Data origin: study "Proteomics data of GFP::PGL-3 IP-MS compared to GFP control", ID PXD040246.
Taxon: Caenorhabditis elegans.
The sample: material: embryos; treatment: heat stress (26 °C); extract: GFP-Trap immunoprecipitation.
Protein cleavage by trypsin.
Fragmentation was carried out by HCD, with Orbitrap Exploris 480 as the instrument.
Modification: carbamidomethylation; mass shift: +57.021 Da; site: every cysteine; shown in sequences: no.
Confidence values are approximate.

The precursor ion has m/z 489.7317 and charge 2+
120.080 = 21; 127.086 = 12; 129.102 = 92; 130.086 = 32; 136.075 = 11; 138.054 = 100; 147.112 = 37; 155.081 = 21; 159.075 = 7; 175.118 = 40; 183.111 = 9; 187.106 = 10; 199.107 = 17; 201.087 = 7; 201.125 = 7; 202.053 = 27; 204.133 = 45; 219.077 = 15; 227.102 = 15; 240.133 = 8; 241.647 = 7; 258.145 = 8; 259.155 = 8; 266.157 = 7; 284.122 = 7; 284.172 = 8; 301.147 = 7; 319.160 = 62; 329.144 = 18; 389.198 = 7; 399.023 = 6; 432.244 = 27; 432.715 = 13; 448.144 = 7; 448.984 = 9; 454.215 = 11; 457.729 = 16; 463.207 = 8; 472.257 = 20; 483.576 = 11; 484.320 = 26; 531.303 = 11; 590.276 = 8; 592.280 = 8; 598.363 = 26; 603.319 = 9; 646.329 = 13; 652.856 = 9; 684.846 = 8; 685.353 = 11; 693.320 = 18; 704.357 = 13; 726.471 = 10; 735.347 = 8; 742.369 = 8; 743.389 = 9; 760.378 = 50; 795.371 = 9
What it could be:
- AM[Oxidation]NDVLN[Deamidated]GK 0.99
PTMs: oxidation on M2 and deamidation on N7
Monoisotopic mass: 977.4488 Da
Precursor mass error: +0.1 ppm
Intensity explained: 46%
Backbone bonds with an ion: 8 of 8
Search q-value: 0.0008
Measured neutral mass: 977.449 Da
Order not fixed by the main ion series: none
Fragment matches:
129.102 → y1-18
130.086 → y1-17
147.112 → y1
155.081 → b2-64
187.106 → y2-17
204.133 → y2
219.077 → b2
266.157 → y5^2
301.147 → y3-18
319.160 → y3
329.144 → int(NDV)
432.244 → y4
448.144 → b4
454.215 → y8^2
457.729 → p-64^2
531.303 → y5
646.329 → y6
742.369 → y7-18
760.378 → y7